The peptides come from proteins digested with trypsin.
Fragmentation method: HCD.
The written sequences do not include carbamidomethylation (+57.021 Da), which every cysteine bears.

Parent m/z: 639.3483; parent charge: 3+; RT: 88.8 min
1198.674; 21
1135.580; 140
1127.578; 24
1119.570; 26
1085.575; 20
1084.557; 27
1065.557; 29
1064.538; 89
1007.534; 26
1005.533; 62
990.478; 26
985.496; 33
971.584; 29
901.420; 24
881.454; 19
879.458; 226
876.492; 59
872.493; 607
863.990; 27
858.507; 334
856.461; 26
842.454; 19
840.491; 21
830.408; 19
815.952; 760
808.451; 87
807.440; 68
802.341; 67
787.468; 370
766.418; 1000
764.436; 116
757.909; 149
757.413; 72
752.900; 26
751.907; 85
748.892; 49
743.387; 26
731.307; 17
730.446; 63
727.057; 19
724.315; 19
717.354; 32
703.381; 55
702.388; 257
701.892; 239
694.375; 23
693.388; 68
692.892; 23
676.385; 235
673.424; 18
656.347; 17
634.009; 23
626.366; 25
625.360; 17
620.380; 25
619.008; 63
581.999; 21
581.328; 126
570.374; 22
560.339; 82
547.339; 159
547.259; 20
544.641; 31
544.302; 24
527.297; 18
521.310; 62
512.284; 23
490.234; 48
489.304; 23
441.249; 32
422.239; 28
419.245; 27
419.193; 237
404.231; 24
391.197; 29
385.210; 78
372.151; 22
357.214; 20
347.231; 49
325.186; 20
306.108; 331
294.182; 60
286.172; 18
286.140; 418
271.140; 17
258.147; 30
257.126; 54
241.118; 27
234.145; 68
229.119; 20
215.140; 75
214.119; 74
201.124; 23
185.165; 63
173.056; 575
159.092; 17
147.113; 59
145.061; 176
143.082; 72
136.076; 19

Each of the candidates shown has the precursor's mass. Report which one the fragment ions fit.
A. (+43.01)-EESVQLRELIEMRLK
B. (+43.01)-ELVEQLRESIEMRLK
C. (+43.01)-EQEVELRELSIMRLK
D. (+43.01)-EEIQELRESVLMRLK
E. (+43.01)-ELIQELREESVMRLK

Answer: B ((+43.01)-ELVEQLRESIEMRLK). Match counts for b and y ions: 6 for A, 14 for B, 5 for C, 4 for D and 6 for E.

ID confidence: almost certain, 99%
Interpreted peaks:
m/z 145.06: a_1
m/z 147.11: y_1
m/z 173.06: b_1
m/z 201.12: SI internal
m/z 229.12: VE internal
m/z 258.15: a_2
m/z 286.14: b_2
m/z 357.21: a_3
m/z 385.21: b_3
m/z 527.30: EQLR internal
m/z 544.30: y_13^3
m/z 544.64: y_13^3 iso1
m/z 547.34: y_4
m/z 581.33: y_9^2
m/z 582.00: y_14^3
m/z 676.39: y_5
m/z 692.89: y_11-H2O^2
m/z 693.39: y_11-NH3^2
m/z 701.89: y_11^2
m/z 702.39: y_11^2 iso1
m/z 757.41: y_12-H2O^2
m/z 757.91: y_12-NH3^2
m/z 766.42: y_12^2
m/z 807.44: y_13-NH3^2
m/z 815.95: y_13^2
m/z 863.99: y_14-NH3^2
m/z 872.49: y_14^2
m/z 876.49: y_7
m/z 1005.53: y_8
m/z 1127.58: b_9